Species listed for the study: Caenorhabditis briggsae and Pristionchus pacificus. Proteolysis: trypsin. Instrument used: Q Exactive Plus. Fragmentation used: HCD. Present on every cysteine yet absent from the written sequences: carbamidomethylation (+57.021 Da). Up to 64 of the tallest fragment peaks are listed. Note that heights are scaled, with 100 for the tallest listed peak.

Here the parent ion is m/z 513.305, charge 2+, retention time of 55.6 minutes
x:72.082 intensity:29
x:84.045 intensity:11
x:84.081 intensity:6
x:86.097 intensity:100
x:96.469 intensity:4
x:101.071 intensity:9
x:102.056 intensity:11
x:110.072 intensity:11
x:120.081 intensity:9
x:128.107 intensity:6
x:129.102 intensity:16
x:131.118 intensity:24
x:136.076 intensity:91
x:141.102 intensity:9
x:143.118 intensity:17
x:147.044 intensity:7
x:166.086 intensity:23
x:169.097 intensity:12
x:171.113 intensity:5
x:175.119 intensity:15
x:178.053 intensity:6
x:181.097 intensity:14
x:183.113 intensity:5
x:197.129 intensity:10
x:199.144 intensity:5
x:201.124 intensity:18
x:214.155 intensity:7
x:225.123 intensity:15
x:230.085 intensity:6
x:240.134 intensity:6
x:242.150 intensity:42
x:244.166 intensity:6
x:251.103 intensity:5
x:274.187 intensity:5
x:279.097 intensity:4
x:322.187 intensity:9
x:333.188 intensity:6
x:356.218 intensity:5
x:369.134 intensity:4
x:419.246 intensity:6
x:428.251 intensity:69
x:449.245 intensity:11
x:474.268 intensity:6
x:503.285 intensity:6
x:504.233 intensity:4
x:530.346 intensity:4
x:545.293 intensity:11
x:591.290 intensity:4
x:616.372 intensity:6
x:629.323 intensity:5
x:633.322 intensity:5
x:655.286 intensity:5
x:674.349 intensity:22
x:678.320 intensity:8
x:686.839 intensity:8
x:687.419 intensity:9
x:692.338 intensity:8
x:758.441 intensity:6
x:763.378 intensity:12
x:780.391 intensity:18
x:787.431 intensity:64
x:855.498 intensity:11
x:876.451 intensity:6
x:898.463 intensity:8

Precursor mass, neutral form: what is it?
1024.595 Da, from (m/z − 1.00728) × 2.

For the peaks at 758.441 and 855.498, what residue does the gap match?
They sit 97.057 apart, and that matches proline (P) (residue mass 97.053).

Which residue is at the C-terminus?
Residue: lysine (K).

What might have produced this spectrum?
{"GLPAAITASPK": "very high"}

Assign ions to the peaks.
84.081 immonium K-NH3
86.097 immonium L/I
129.102 y1-H2O
143.118 a2
171.113 b2
240.134 int PAA
244.166 y2
419.246 y9-H2O^2
428.251 y9^2
503.285 y5
616.372 y6
758.441 y8
855.498 y9

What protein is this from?
Unc-78 (WBGene00280701, A0A454Y7G1, Pristionchus pacificus), residues 23 to 33.

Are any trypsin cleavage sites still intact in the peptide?
Missed cleavages: none.